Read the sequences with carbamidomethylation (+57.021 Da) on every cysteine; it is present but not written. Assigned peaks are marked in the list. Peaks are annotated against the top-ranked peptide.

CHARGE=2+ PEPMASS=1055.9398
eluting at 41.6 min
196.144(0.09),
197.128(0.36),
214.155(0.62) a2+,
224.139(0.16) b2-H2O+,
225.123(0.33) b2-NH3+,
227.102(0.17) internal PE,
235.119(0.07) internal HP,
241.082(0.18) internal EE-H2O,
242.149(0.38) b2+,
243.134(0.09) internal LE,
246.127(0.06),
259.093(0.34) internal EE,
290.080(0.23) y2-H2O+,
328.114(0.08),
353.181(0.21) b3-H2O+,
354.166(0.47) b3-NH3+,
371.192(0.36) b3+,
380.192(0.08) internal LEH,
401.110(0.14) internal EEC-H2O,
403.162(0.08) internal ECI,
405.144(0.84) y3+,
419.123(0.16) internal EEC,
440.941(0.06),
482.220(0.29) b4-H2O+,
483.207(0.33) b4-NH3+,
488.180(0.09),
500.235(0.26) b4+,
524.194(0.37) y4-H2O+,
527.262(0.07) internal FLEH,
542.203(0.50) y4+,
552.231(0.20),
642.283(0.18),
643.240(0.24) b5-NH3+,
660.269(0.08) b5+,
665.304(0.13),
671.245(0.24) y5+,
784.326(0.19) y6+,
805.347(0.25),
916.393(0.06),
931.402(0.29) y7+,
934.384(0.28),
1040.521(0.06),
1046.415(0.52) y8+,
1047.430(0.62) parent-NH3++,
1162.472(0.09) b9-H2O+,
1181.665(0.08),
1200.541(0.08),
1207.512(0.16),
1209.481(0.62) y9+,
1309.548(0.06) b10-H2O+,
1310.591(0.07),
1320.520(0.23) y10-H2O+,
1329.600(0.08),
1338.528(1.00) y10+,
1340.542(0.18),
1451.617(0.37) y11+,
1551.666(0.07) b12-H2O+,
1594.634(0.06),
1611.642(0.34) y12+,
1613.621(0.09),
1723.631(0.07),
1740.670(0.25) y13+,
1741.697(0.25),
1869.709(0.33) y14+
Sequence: QLEECIEYDFLEHPEC
Match probability: 0.99
Mods: only the fixed ones
Molecular formula: C91H131N21O33S2
Calculated mass: 2109.8660 Da
Precursor mass error: -0.4 ppm
Protein: Protein DOP1B (DOP1B, Q9Y3R5)
Organism: Homo sapiens

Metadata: This sample is of Homo sapiens origin. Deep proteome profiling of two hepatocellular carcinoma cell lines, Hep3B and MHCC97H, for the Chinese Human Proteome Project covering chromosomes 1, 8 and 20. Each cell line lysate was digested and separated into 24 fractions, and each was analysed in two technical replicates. Sample conditions: run type: fraction series; strain: Hep3B; material: cells; health: hepatocellular carcinoma; method: Q Exactive, data-dependent LC-MS/MS; fraction: fraction 20. The technique used to fragment the peptides was HCD.